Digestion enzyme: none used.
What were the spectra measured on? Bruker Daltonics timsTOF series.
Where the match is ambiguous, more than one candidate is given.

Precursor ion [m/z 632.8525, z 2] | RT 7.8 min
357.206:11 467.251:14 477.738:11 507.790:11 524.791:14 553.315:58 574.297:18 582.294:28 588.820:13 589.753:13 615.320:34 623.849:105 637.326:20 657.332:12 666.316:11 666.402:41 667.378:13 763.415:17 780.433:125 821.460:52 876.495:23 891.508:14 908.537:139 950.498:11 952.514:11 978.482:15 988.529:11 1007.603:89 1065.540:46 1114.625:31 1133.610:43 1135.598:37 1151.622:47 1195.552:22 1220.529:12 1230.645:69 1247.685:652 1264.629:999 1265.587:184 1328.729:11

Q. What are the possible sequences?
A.
1. QEVKNLHQRL: 99%

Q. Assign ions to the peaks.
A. 553.315 = y4+; 666.402 = y5+; 780.433 = y6+; 908.537 = y7+; 1007.603 = y8+; 1133.610 = b9+; 763.415 = y6-NH3+; 891.508 = y7-NH3+; 467.251 = b4-H2O+; 623.849 = parent-H2O++; 357.206 = internal-EVK